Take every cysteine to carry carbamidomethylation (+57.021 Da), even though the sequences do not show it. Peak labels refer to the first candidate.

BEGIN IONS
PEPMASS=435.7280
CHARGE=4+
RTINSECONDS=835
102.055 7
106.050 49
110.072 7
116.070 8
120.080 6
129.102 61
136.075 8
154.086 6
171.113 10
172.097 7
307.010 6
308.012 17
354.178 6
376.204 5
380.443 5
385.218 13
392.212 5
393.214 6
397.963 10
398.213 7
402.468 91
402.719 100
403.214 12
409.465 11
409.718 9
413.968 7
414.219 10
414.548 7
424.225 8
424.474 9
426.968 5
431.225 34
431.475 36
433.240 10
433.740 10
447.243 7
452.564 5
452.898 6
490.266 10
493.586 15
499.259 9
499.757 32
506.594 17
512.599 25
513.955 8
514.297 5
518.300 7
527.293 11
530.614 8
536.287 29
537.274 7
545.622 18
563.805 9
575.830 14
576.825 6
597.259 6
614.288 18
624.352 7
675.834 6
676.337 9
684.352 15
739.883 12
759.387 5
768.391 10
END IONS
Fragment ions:
| m/z | ion |
|---|---|
| 106.050 | y1 |
| 499.757 | y9 2+ |
| 563.805 | y10 2+ |
| 376.204 | y10 3+ |
| 414.548 | y11 3+ |
| 452.564 | y12 3+ |
| 385.218 | b3 |
| 499.259 | b4 |
| 614.288 | b5 |
| 675.834 | b11 2+ |
| 739.883 | b12 2+ |
| 493.586 | b12 3+ |
| 768.391 | b13 2+ |
| 512.599 | b13 3+ |
| 545.622 | b14 3+ |
| 597.259 | b5-NH3 |
| 759.387 | b13-H2O 2+ |
| 431.225 | prec-H2O 4+ |
| 431.475 | prec-NH3 4+ |
| 136.075 | immonium Y |
| 452.898 | y12 3+ isotope |
Putative peptide: LRDNDKTRYMGKGVS
Match probability: 0.99
Other possibilities: none found
Modified residues: none; Precursor mass error: +2.5 ppm; Bonds covered: 8 of 14; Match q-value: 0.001; Taxon: Homo sapiens; Observed mass: 1738.883 Da; Stretches of unproven order: L1-D3, T7-G11

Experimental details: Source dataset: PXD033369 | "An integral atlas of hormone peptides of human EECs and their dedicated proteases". The sample was sourced from Homo sapiens. Sample details: genotype: wild type. Prep note: protease digestion skipped. Recorded on Orbitrap Exploris 480.